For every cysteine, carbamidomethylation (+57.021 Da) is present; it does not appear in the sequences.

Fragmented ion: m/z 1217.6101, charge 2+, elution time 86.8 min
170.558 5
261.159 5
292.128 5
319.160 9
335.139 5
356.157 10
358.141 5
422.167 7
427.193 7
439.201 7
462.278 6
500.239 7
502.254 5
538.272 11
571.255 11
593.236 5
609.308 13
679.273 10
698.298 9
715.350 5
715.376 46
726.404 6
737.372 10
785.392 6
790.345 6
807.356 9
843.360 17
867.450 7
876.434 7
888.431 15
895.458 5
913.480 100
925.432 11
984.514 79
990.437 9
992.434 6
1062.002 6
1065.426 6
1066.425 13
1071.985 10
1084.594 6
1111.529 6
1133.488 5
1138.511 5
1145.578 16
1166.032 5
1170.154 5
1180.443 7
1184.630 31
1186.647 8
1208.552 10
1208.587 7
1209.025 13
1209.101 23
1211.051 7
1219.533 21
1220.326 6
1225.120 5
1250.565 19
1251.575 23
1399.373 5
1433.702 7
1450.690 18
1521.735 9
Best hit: SGPNTNGSQFFITVAPTPWLDGK - 90%
Mods: none | Error: +3.8 ppm | Share of listed intensity explained: 49% | Bonds covered: 9 of 22 | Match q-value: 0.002 | Measured neutral mass: 2433.206 Da | Residues whose order the peaks leave open: S1-G2, P3-N4, T5-Q9, F11-I12, T13-V14, P16-T17, P18-L20, D21-K23
Annotated peaks:
170.558 5 unassigned
261.159 5 int(FI)
292.128 5 unassigned
319.160 9 y3
335.139 5 unassigned
356.157 10 b4
358.141 5 unassigned
422.167 7 unassigned
427.193 7 int(PNTN)
439.201 7 unassigned
462.278 6 unassigned
500.239 7 unassigned
502.254 5 unassigned
538.272 11 unassigned
571.255 11 unassigned
593.236 5 unassigned
609.308 13 unassigned
679.273 10 unassigned
698.298 9 unassigned
715.350 5 unassigned
715.376 46 y6
726.404 6 unassigned
737.372 10 unassigned
785.392 6 unassigned
790.345 6 unassigned
807.356 9 unassigned
843.360 17 b9
867.450 7 unassigned
876.434 7 unassigned
888.431 15 unassigned
895.458 5 y8-H2O
913.480 100 y8
925.432 11 unassigned
984.514 79 y9
990.437 9 b10
992.434 6 unassigned
1062.002 6 unassigned
1065.426 6 unassigned
1066.425 13 unassigned
1071.985 10 unassigned
1084.594 6 unassigned
1111.529 6 unassigned
1133.488 5 unassigned
1138.511 5 unassigned
1145.578 16 y21²⁺
1166.032 5 unassigned
1170.154 5 unassigned
1180.443 7 unassigned
1184.630 31 y11
1186.647 8 unassigned
1208.552 10 unassigned
1208.587 7 precursor-H2O²⁺
1209.025 13 unassigned
1209.101 23 precursor-NH3²⁺
1211.051 7 unassigned
1219.533 21 unassigned
1220.326 6 unassigned
1225.120 5 unassigned
1250.565 19 unassigned
1251.575 23 unassigned
1399.373 5 unassigned
1433.702 7 unassigned
1450.690 18 b14
1521.735 9 b15

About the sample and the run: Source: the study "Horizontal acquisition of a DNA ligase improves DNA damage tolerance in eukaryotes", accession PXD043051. Sampled organism(s): Adineta vaga. Experimental condition: material: whole animal soluble protein extract. Protein cleavage by trypsin. Spectrometer: timsTOF Pro.